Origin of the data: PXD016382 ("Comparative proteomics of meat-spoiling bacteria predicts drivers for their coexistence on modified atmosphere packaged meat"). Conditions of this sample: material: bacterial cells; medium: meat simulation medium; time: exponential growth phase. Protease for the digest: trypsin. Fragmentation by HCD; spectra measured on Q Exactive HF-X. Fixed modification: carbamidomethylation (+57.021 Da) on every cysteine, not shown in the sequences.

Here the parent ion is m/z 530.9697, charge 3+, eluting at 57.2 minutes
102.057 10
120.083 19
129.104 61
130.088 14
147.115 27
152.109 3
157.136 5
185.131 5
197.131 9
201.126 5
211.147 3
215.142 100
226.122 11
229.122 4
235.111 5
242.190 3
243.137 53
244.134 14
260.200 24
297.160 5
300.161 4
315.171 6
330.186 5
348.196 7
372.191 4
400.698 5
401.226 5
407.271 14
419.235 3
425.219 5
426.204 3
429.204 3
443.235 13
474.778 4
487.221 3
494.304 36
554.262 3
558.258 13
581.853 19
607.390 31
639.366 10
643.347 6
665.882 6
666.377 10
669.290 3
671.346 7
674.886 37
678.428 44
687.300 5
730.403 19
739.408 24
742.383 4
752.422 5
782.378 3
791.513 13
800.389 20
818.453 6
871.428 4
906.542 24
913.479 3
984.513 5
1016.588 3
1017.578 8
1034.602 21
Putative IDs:
  LEADKQDLALSFLK	near certain, 99%
Chemical formula: C72H119N17O23 | Calculated mass: 1589.8665 Da | Species: Brochothrix thermosphacta | Termini: one end was not made by the enzyme | Residues whose order the peaks leave open: none
Interpreted peaks:
  147.12 y1
  260.20 y2
  407.27 y3
  494.30 y4
  607.39 y5
  678.43 y6
  791.51 y7
  906.54 y8
  1034.60 y9
  581.85 y10^2
  639.37 y11^2
  674.89 y12^2
  739.41 y13^2
  243.14 b2
  429.20 b4
  800.39 b7
  400.70 b7^2
  913.48 b8
  984.51 b9
  129.10 y1-H2O
  130.09 y1-NH3
  242.19 y2-H2O
  1016.59 y9-H2O
  1017.58 y9-NH3
  665.88 y12-H2O^2
  666.38 y12-NH3^2
  730.40 y13-H2O^2
  782.38 b7-H2O
  215.14 a2
  157.14 internal LA-CO
  185.13 internal LA
  201.13 internal LS
  229.12 internal DL
  235.11 internal SF
  244.13 internal DK
  300.16 internal DLA
  315.17 internal ADK
  330.19 internal LSF-H2O
  348.20 internal LSF
  372.19 internal DKQ
  419.24 internal ALSF
  487.22 internal DKQD
  102.06 imm E
  120.08 imm F